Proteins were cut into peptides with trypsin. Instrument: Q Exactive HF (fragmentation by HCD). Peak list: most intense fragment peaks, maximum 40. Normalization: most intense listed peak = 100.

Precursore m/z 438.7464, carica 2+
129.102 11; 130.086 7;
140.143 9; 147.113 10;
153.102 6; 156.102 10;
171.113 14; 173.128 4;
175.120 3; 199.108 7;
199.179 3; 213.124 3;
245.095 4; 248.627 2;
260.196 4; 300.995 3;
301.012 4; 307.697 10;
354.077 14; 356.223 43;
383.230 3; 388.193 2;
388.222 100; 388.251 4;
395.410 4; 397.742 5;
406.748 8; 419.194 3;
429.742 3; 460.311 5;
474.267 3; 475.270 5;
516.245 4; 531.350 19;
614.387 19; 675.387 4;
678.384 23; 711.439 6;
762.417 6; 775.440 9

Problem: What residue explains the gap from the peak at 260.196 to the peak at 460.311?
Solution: Spacing 200.115 -> lysine (K) with lactylation, residue mass 200.116.

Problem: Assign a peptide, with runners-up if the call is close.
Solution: TPM(+15.99)AK(+72.02)LK, probability 0.90

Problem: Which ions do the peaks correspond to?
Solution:
- y6^2, 388.222
- y6-64^2, 356.223
- y5, 678.384
- y5-64, 614.387
- y4, 531.350
- a2, 171.113
- y1-18, 129.102
- y1, 147.113
- y6, 775.440
- parent-64^2, 406.748
- b2, 199.108
- y1-17, 130.086
- y6-64, 711.439
- y3, 460.311
- y2, 260.196
- internal-PM(+15.99), 245.095
- internal-PM(+15.99)AK(+72.02), 516.245
- parent-18^2, 429.742
- internal-M(+15.99)AK(+72.02), 419.194

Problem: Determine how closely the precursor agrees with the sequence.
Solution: Compared with the calculated m/z (438.7466), the error amounts to -0.4 ppm.